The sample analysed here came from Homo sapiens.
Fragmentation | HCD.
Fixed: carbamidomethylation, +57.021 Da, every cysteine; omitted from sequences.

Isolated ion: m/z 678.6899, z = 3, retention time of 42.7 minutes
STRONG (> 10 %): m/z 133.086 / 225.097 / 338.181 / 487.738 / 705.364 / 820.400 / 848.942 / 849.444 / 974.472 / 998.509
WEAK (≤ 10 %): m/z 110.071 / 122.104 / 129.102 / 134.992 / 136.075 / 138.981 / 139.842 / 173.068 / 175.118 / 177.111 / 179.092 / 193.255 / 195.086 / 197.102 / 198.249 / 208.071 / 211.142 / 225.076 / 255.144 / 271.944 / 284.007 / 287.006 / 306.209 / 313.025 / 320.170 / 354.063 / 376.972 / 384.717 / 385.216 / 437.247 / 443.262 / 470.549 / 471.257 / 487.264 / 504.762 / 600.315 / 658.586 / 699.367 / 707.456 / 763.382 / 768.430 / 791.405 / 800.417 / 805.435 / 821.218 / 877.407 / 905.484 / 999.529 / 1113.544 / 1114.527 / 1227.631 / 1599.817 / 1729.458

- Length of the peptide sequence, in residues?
  Number of residues: 18.

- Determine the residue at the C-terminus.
  Arginine, symbol R.

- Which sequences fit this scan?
  1. SHLPPLYLDGHVFASQPR (confidence 99%)

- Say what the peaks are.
  110.07 Imm-H; 136.08 Imm-Y; 175.12 y1; 195.09 internal-GH; 197.10 a2; 211.14 internal-LP; 225.10 b2; 255.14 y2-17; 320.17 b3-18; 338.18 b3; 471.26 y8^2; 487.26 y4; 699.37 internal-PPLYLD; 705.36 y6; 791.41 y14-18^2; 800.42 y14^2; 848.94 y15^2; 849.44 y15^2 iso1; 905.48 y16^2; 998.51 y9; 1113.54 y10; 1599.82 y14

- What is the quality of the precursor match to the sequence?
  Theory gives m/z 678.6900; the error is then -0.2 ppm.

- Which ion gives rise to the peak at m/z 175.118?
  Ion y1 is the peak at m/z 175.118: the last residue (R), charge 1+.

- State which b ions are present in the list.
  b2 and b3.